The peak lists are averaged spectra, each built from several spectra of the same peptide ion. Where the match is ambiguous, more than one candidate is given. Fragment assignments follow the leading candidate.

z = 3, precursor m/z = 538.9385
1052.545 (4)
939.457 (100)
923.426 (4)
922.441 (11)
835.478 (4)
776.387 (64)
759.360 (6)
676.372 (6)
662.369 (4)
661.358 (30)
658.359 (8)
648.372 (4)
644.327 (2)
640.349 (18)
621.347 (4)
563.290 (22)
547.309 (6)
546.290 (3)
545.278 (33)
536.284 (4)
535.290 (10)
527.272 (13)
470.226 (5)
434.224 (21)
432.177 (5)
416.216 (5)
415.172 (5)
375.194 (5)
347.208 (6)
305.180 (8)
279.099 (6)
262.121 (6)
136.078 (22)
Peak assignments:
y8+: 939.457
y7+: 776.387
b6-H2O+: 545.278
y6+: 661.358
Y immonium: 136.078
b6+: 563.290
y4+: 434.224
y8-NH3+: 922.441
a6+: 535.290
y3+: 305.180
b7-H2O+: 658.359
int YD: 279.099
int GFG: 262.121
y5+: 547.309
y7-NH3+: 759.360
b7+: 676.372
y8++: 470.226
y4-H2O+: 416.216
b5-H2O+: 432.177
y9+: 1052.545
a6+ isotope: 536.284
a7+: 648.372
y6+ isotope: 662.369
b6-H2O+ isotope: 546.290
y6-NH3+: 644.327
Call: STGFGLIYDNLESAK
How sure: high, 99%
Mods: none
Chemical formula: C72H111N17O25
Monoisotopic mass: 1613.7937 Da
Bonds covered: 7 of 14
Residues the ladder does not order: S1-L6, S13-K15

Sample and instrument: Species sampled: Zea mays. Peptide fragmentation: CID.